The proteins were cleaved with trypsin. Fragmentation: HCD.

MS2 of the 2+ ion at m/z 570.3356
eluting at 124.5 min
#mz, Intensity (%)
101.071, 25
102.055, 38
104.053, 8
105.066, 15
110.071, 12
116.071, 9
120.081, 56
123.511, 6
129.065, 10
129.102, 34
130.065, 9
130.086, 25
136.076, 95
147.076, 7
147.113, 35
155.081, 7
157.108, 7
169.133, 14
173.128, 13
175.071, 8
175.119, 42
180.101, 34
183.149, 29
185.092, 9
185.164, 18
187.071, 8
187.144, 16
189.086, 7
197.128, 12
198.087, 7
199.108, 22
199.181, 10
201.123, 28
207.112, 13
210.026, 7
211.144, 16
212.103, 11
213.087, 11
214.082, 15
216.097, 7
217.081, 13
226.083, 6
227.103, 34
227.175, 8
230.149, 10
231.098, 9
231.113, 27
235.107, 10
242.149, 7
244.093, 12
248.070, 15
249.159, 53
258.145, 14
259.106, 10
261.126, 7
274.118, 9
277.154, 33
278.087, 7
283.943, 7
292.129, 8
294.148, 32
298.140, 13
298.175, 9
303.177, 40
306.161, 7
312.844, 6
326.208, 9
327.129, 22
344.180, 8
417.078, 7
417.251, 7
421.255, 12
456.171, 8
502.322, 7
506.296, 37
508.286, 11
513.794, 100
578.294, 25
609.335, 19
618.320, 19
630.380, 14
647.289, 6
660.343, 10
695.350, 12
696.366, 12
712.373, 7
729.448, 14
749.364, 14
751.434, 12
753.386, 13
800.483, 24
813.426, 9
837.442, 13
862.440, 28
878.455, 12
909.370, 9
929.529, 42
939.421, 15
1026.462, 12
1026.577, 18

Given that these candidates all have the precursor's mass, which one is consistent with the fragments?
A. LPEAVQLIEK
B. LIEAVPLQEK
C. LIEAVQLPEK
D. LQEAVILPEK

A fits best.

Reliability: almost certain, 99%
Peaks accounted for: y9^2 at 513.794, y8 at 929.529, immonium E at 102.055, y1 at 147.113, y1-H2O at 129.102, a2 at 183.149, immonium Q at 101.071, y1-NH3 at 130.086, y7 at 800.483, y9 at 1026.577, b2 at 211.144, y5 at 630.380, y6 at 729.448, y2-H2O at 258.145, b7 at 751.434, y4 at 502.322